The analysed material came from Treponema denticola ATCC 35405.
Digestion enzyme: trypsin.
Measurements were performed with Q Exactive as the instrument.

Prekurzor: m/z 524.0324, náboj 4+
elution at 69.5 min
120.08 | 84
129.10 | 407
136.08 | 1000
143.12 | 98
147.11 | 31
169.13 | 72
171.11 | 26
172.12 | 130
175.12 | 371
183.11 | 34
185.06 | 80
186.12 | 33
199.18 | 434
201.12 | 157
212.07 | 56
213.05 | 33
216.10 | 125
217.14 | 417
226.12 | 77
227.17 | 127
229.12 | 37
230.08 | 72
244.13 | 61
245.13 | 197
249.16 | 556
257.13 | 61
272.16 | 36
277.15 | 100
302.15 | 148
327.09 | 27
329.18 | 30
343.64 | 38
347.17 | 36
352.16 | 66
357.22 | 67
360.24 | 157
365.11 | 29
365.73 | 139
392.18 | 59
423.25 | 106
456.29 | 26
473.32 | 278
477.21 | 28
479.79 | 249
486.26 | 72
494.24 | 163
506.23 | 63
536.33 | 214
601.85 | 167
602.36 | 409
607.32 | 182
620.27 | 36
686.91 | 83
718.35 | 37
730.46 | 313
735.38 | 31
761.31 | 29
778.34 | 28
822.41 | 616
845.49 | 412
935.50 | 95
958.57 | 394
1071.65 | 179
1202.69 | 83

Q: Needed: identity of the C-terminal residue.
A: R (arginine).

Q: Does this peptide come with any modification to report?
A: The answer is no.

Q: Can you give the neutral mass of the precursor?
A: Take the m/z, subtract 1.00728, multiply what remains by 4, and you get 2092.100 Da.

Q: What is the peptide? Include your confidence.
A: YIDNNTGLMILDKELGKR - 0.99

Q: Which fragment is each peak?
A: [(136.08, "immonium Y"), (143.12, "internal GL-28"), (171.11, "internal GL"), (175.12, "y1"), (186.12, "internal GK"), (199.18, "internal IL-28"), (201.12, "internal ID-28"), (216.10, "internal NT"), (217.14, "internal LM-28"), (227.17, "internal IL"), (229.12, "internal ID"), (230.08, "internal DN"), (244.13, "internal DK"), (245.13, "internal LM"), (249.16, "a2"), (272.16, "internal TGL"), (277.15, "b2"), (302.15, "internal GLM"), (357.22, "y6-17(2+)"), (360.24, "y3"), (365.73, "y6(2+)"), (392.18, "b3"), (423.25, "y7(2+)"), (456.29, "y4-17"), (473.32, "y4"), (479.79, "y8(2+)"), (486.26, "internal LDKE"), (506.23, "b4"), (536.33, "y9(2+)"), (601.85, "y10(2+)"), (602.36, "y5"), (620.27, "b5"), (686.91, "y12(2+)"), (730.46, "y6"), (761.31, "b7-17"), (778.34, "b7"), (845.49, "y7"), (958.57, "y8"), (1071.65, "y9"), (1202.69, "y10")]